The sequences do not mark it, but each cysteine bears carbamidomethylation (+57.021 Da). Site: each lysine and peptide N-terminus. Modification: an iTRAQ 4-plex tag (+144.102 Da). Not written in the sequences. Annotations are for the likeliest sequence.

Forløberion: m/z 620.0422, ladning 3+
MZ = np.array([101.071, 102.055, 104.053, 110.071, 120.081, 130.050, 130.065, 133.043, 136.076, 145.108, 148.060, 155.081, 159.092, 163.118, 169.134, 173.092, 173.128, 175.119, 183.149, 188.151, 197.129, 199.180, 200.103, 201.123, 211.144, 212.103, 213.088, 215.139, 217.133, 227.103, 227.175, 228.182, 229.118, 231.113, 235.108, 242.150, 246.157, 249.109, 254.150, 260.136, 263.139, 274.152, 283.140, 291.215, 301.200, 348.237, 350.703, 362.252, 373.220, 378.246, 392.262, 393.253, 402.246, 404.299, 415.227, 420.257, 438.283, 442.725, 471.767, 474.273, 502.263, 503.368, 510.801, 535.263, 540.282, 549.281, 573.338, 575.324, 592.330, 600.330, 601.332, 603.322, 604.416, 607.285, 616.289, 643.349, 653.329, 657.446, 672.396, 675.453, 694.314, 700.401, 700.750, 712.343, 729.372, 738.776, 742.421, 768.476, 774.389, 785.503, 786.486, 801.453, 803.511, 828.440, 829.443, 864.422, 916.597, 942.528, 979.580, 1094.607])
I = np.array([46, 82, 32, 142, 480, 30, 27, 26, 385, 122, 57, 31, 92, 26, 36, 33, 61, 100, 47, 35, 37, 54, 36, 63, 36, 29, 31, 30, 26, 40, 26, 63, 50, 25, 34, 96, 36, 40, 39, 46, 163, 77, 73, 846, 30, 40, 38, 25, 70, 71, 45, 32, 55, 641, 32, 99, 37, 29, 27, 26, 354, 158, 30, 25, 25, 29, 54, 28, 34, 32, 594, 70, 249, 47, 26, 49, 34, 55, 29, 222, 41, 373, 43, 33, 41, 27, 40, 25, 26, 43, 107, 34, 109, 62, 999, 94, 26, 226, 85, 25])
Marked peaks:
291.22 y1+ +K
404.30 y2+ +I
503.37 y3+ +V
604.42 y4+ +T
675.45 y5+ +A
803.51 y6+ +Q
916.60 y7+ +I
274.15 b1+ +E
373.22 b2+ +V
502.26 b3+ +E
601.33 b4+ +V
700.40 b5+ +V
829.44 b6+ +E
942.53 b7+ +I
657.45 y5-H2O+
785.50 y6-H2O+
786.49 y6-NH3+
393.25 y6-H2O++
246.16 a1+
474.27 a3+
573.34 a4+
801.45 a6+
155.08 internal-AT-H2O
173.09 internal-AT
173.13 internal-TV-CO
199.18 internal-II-CO
200.10 internal-QA
201.12 internal-TV
227.18 internal-II
229.12 internal-VE
242.15 internal-IQ
101.07 Imm-Q
102.06 Imm-E
145.11 whole tag
Proposed sequence: EVEVVEIIQATVIK (confidence 0.99)
Molecular formula: C79[13C]6H148N18[15N]2O25
Error: -1.0 ppm
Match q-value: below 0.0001
Order not fixed by the main ion series: none

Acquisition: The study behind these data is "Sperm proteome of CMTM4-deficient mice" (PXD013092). Sample species: Mus musculus. Conditions of this sample: material: sperm; itraq mix: Cmtm4 knockout and wild type. Protease: trypsin. Mass spectrometer: Q Exactive.